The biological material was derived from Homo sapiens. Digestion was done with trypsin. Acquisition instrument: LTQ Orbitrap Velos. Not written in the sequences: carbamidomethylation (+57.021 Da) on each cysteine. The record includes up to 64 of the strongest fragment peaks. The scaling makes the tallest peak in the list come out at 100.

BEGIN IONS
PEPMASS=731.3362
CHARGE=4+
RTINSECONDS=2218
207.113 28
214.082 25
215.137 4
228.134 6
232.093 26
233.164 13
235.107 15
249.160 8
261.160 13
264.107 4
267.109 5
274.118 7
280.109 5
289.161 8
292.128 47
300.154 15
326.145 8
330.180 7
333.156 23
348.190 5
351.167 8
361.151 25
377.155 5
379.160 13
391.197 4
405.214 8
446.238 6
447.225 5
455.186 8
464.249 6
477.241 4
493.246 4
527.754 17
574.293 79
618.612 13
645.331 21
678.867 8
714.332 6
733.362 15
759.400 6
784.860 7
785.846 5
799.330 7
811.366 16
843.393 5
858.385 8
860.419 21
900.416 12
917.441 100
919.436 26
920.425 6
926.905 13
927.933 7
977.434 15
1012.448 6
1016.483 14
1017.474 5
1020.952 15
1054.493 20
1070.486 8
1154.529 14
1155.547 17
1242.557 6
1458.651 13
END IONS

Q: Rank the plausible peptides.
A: SGSFLYQVSTHEQSESTHGQSAPSTGGR
Chance of being right: 99%

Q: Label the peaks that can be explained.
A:
* 289.16 = y3
* 477.24 = y5
* 574.29 = y6
* 645.33 = y7
* 860.42 = y9
* 917.44 = y10
* 1054.49 = y11
* 527.75 = y11++
* 1155.55 = y12
* 1458.65 = y15
* 858.39 = y17++
* 926.91 = y18++
* 977.43 = y19++
* 1020.95 = y20++
* 1070.49 = y21++
* 232.09 = b3
* 379.16 = b4
* 843.39 = y9-NH3
* 900.42 = y10-NH3
* 784.86 = y16-H2O++
* 214.08 = b3-H2O
* 361.15 = b4-H2O
* 351.17 = a4
* 207.11 = internal SF-CO
* 228.13 = internal QV
* 233.16 = internal FL-CO
* 235.11 = internal SF
* 261.16 = internal FL
* 267.11 = internal HE
* 292.13 = internal YQ
* 326.15 = internal STH
* 330.18 = internal SFL-H2O
* 348.19 = internal SFL
* 391.20 = internal YQV
* 405.21 = internal LYQ
* 455.19 = internal STHE

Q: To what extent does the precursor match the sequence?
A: From the calculated m/z, 731.3367, an error of -0.7 ppm follows.

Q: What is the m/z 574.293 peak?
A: Identity of m/z 574.293: y6 - the last 6 residues (PSTGGR), charge 1+.

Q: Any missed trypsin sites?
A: No, none.

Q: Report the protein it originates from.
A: Filaggrin (FLG, P20930), residues 2087 to 2114.